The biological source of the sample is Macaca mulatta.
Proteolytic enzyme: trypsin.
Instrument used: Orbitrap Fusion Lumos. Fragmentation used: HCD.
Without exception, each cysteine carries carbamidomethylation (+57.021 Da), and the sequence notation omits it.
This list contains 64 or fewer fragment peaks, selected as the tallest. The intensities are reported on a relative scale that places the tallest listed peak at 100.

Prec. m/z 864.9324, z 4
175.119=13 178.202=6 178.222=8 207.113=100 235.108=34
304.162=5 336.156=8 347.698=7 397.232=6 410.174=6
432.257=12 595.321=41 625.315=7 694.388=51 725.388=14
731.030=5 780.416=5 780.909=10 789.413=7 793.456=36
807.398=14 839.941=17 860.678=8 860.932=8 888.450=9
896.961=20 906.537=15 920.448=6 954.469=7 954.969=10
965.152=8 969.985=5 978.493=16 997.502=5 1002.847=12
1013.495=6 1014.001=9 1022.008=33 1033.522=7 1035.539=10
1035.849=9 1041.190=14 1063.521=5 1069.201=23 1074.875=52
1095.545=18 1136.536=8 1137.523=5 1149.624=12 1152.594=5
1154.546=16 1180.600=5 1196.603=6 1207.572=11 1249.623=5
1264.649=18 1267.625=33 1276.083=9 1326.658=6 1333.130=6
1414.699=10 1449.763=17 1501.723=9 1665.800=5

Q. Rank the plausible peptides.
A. AYTDLSRPYSLFSYNTQGKDNELVVYKER
Confidence: 0.99

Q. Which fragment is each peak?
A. 175.119 y1, 207.113 a2, 235.108 b2, 304.162 y2, 336.156 b3, 347.698 y5^2, 397.232 y6^2, 432.257 y3, 595.321 y4, 625.315 b11-H2O^2, 694.388 y5, 725.388 y12^2, 780.416 y13-H2O^2, 780.909 y13-NH3^2, 789.413 y13^2, 793.456 y6, 807.398 b7, 839.941 y14^2, 860.678 parent-NH3^4, 860.932 parent-NH3^4 isotope, 888.450 y15-NH3^2, 896.961 y15^2, 906.537 y7, 965.152 y24^3, 969.985 y16-NH3^2, 978.493 y16^2, 1002.847 y25^3, 1013.495 y17-NH3^2, 1014.001 y17-NH3^2 isotope, 1022.008 y17^2, 1041.190 y26^3, 1074.875 y27^3, 1095.545 y18^2, 1136.536 b10-H2O, 1137.523 b10-NH3, 1149.624 y9, 1154.546 b10, 1249.623 b11-H2O, 1264.649 y10, 1267.625 b11, 1276.083 b22^2, 1414.699 b12, 1449.763 y12, 1501.723 b13

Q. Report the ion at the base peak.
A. m/z 207.113, ion a2, the first 2 residues (AY), charge 1+, minus CO.

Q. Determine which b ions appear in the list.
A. b2, b3, b7, b10, b11, b12, b13 and b22.